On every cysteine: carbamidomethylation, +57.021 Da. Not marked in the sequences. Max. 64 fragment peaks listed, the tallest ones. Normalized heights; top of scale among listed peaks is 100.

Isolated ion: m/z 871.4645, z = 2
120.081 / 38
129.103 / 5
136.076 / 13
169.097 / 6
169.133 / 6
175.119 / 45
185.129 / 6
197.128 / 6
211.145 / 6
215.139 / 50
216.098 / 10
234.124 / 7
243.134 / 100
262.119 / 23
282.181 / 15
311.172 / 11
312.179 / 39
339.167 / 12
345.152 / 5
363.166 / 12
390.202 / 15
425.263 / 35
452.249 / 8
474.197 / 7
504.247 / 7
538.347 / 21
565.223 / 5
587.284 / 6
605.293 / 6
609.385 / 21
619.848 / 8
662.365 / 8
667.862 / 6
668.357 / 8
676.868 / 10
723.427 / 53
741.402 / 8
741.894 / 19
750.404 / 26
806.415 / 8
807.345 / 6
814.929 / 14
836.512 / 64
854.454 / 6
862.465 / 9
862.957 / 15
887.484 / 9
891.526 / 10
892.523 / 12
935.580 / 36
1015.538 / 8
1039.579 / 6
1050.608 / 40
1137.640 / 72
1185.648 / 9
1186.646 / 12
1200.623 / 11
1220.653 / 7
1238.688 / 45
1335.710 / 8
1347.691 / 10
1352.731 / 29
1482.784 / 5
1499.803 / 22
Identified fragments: [(243.134, "b2"), (1137.640, "y10"), (836.512, "y7"), (723.427, "y6"), (215.139, "a2"), (1238.688, "y11"), (175.119, "y1"), (1050.608, "y9"), (312.179, "y2"), (120.081, "imm. F"), (935.580, "y8"), (425.263, "y3"), (1352.731, "y12"), (750.404, "y13++"), (262.119, "internal-FN"), (1499.803, "y13"), (538.347, "y4"), (609.385, "y5"), (741.894, "y13-NH3++"), (862.957, "p-NH3++"), (390.202, "b3"), (814.929, "y14++"), (363.166, "internal-FNT"), (216.098, "internal-NT"), (676.868, "y12++"), (862.465, "p-H2O++"), (619.848, "y11++"), (1335.710, "y12-NH3"), (741.402, "y13-H2O++"), (668.357, "y12-NH3++"), (806.415, "y14-NH3++"), (234.124, "internal-FN-CO"), (504.247, "b4"), (605.293, "b5"), (587.284, "b5-H2O"), (185.129, "internal-AL"), (667.862, "y12-H2O++"), (1482.784, "y13-NH3"), (345.152, "internal-FNT-H2O")]
Interpretation: IEFNTSDVLNALLHR, 99%
Formula: C77H124N22O24
Theoretical neutral mass: 1740.9159 Da
Explained intensity: 82%
Backbone bonds with an ion: 14 of 14
Order not fixed by the main ion series: none

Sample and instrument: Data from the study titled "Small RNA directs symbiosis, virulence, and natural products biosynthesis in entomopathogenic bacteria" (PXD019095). Organism: Photorhabdus laumondii. Enzyme used for proteolysis: trypsin. Instrument for these spectra: Q Exactive.